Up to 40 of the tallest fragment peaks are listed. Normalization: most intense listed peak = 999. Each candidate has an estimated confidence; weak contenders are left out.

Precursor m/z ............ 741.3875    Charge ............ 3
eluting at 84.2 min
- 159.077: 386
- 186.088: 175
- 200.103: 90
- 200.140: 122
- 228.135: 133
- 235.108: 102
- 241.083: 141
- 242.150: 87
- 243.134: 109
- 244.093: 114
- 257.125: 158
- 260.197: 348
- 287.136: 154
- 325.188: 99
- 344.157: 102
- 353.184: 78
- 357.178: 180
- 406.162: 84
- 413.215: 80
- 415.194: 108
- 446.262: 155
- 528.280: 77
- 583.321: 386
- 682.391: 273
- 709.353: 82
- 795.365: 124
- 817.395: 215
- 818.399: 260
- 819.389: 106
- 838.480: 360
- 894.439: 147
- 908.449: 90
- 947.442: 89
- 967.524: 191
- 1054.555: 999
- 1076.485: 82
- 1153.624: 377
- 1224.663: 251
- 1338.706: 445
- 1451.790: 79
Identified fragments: 159.08 (b2), 186.09 (int QG), 200.10 (int AQ), 200.14 (int NI-28), 228.14 (int NI), 242.15 (int GAL), 243.13 (int LE), 244.09 (int EN), 257.13 (int AQG), 260.20 (y2), 287.14 (b3), 344.16 (b4), 357.18 (int LEN), 413.22 (int NINA), 415.19 (b5), 446.26 (y4), 528.28 (b6), 583.32 (y5), 682.39 (y6), 838.48 (y8), 967.52 (y9), 1054.56 (y10), 1153.62 (y11), 1224.66 (y12), 1338.71 (y13), 1451.79 (y14)
Best match: SAQGALENINAVSEGVVHADLK
Match probability: 99%
Next best: none close
Elemental formula: C94H156N28O34; Monoisotopic mass: 2221.1339 Da; Precursor mass error: +3.1 ppm; Bonds covered: 16 of 21; Observed mass: 2221.141 Da; Residues whose order the peaks leave open: S1-A2, E7-N8, G15-V16, A19-D20, L21-K22

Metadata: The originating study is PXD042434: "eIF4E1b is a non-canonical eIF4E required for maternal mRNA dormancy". The sample material stems from Danio rerio. Proteins were cut into peptides with trypsin. Fragmented using HCD.